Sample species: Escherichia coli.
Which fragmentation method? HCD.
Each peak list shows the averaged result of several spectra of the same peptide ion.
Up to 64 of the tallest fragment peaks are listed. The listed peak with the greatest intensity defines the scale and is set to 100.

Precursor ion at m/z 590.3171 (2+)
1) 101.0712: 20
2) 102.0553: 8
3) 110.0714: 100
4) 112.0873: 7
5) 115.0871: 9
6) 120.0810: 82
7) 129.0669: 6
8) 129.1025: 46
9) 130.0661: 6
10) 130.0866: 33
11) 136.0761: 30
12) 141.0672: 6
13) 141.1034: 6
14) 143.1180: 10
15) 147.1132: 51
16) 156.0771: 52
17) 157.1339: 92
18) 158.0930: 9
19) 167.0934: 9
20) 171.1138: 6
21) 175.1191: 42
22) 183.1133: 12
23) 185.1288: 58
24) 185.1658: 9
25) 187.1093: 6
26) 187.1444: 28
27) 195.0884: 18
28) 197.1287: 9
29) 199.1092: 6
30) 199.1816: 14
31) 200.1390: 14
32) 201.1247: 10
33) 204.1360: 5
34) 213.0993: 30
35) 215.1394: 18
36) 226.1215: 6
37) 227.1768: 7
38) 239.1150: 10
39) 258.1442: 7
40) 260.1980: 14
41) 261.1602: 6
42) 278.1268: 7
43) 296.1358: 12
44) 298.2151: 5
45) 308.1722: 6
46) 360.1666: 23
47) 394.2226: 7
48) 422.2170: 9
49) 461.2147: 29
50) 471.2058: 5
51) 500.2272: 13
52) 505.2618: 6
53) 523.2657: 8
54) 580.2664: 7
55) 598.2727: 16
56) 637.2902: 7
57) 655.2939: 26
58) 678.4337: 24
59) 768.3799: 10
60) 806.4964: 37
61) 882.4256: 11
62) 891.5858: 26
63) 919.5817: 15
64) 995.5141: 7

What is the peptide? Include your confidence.
1. ALLNLGHTFGH 99%

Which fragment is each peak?
110.0714 [Imm-H], 120.0810 [Imm-F], 143.1180 [int(LG-CO)], 156.0771 [y1], 157.1339 [a2], 171.1138 [int(LG)], 185.1288 [b2], 195.0884 [y2-H2O], 199.1816 [int(LL-CO)], 213.0993 [y2], 227.1768 [int(LL)], 239.1150 [int(HT)], 278.1268 [int(GHT-H2O)], 296.1358 [int(GHT)], 298.2151 [b3], 308.1722 [int(LGH)], 360.1666 [y3], 422.2170 [int(NLGH)], 461.2147 [y4], 580.2664 [y5-H2O], 598.2727 [y5], 637.2902 [y6-H2O], 655.2939 [y6], 768.3799 [y7], 882.4256 [y8], 995.5141 [y9]

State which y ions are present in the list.
y1, y2, y3, y4, y5, y6, y7, y8 and y9.

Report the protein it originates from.
3-dehydroquinate synthase (aroB, P07639), residues 241 to 251.

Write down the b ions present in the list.
b2 and b3.